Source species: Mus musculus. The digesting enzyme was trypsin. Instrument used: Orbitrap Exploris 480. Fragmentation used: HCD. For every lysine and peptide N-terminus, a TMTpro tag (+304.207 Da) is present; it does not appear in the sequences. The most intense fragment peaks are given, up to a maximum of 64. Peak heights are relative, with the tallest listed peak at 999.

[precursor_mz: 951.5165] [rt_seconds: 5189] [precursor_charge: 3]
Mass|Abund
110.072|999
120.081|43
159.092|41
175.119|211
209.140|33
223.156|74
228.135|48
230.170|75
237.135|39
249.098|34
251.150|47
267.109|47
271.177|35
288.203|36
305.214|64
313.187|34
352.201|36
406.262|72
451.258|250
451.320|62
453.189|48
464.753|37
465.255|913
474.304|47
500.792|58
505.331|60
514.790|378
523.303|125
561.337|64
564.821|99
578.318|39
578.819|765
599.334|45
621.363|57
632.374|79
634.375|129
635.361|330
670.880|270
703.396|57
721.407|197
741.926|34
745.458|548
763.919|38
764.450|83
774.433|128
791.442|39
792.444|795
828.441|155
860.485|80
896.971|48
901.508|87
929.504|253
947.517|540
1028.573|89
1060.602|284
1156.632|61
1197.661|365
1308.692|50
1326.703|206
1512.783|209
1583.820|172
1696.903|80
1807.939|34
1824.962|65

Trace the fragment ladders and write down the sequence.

With m/z 951.5165 and charge 3+, the precursor has a neutral mass of 2851.528 Da.

Reading the y ions from the C-terminus, with water plus a proton (19.018) as the start:
y1 175.119: +156.101 = R
y2 288.203: +113.084 = L/I
y4 474.304: +186.101 = a gap consistent with S + V
y5 561.337: +87.033 = S
y6 632.374: +71.037 = A
y7 745.458: +113.084 = L/I
y8 860.485: +115.027 = D
y9 947.517: +87.032 = S
y10 1060.602: +113.085 = L/I
y11 1197.661: +137.059 = H
y12 1326.703: +129.042 = E
y13 1512.783: +186.080 = W
y14 1583.820: +71.037 = A
y15 1696.903: +113.083 = L/I
y16 1824.962: +128.059 = Q
Spacing between the final y ion and MH+: 1027.57 = residues not identified by this step

For the b series, read from the N-terminus and start from a proton (1.007):
b1 406.262: +405.255 = T with the terminal +304.21
b2 505.331: +99.069 = V
b3 634.375: +129.044 = E
b4 721.407: +87.032 = S
b5 792.444: +71.037 = A
b6 929.504: +137.060 = H
b7 1028.573: +99.069 = V
b8 1156.632: +128.059 = Q

So far the sequence reads TVESAHVQLAWEHLSDLAS[186.101]LR, with masses in place of the unread parts. Read L as L or I.

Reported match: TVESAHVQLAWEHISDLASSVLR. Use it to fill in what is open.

The gap of 186.101 is SV, calculated 186.100.
Calculated mass 2851.515 Da; observed 2851.528 Da.

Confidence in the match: confident
Peak annotations:
175.119  y(1)+
288.203  y(2)+
474.304  y(4)+
561.337  y(5)+
632.374  y(6)+
745.458  y(7)+
860.485  y(8)+
947.517  y(9)+
1060.602  y(10)+
1197.661  y(11)+
599.334  y(11)++
1326.703  y(12)+
1512.783  y(13)+
1583.820  y(14)+
1696.903  y(15)+
1824.962  y(16)+
406.262  b(1)+
505.331  b(2)+
634.375  b(3)+
721.407  b(4)+
792.444  b(5)+
929.504  b(6)+
465.255  b(6)++
1028.573  b(7)+
514.790  b(7)++
1156.632  b(8)+
578.819  b(8)++
635.361  b(9)++
670.880  b(10)++
763.919  b(11)++
828.441  b(12)++
896.971  b(13)++
271.177  y(2)-NH3+
1308.692  y(12)-H2O+
1807.939  y(16)-NH3+
703.396  b(4)-H2O+
774.433  b(5)-H2O+
764.450  a(5)+
901.508  a(6)+
209.140  int. HV-CO
223.156  int. HI-CO
228.135  int. VQ
237.135  int. HV
249.098  int. EH-H2O
251.150  int. HI
267.109  int. EH
313.187  int. QLA
453.189  int. WEH
110.072  imm. H
159.092  imm. W
305.214  whole tag